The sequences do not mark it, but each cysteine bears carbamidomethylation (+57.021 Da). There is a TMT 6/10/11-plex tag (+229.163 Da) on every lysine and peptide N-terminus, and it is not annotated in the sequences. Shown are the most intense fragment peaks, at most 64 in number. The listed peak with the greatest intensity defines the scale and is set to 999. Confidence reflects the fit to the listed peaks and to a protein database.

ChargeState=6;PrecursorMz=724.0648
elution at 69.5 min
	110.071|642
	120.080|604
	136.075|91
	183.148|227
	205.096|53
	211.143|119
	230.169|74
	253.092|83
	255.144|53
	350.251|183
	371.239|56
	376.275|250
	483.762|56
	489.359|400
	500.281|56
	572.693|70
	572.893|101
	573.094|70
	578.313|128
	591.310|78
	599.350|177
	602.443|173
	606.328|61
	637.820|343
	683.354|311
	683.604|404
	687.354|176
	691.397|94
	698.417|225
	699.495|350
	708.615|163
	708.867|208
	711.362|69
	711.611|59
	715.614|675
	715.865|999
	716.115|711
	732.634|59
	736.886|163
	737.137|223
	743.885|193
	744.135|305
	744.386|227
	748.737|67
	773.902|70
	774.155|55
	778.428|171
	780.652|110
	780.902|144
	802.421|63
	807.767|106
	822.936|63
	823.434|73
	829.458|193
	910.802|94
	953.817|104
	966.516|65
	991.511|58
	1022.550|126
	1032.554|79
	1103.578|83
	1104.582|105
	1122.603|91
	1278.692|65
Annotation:
110.071 → H immonium
120.080 → F immonium
136.075 → Y immonium
230.169 → cleaved tag
350.251 → y4^2
376.275 → y1
489.359 → y2
591.310 → b8^2
602.443 → y3
699.495 → y4
807.767 → b17^3
910.802 → b20^3
953.817 → b21^3
991.511 → b22^3
Putative peptide: YRPSFVSDKRPQTVEGDHGDEIFFVFGAPLLK (very likely, 90%)
Mods: only the fixed ones | Molecular formula: C193[13C]12H311N46[15N]3O54 | Error: +1.0 ppm | Protein: Carboxylesterase 1C (Ces1c, P23953) | Neutral mass: 4338.345 Da | Stretches of unproven order: Y1-D8, K9-D17, H18-D20, F23-A28

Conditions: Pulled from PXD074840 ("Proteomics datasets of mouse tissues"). Species sampled: Mus musculus. Tissue-resolved proteome and N-glycoproteome atlas of adult male and female C57BL/6N mice across many tissues. Each tissue was analysed as a TMT 11-plex set of five males and five females plus a pooled reference. Sample conditions: strain: C57BL/6N; sex: male and female mixed in TMT set. The enzyme used for digestion was trypsin. MS/MS on Orbitrap Exploris 240, fragmentation by HCD.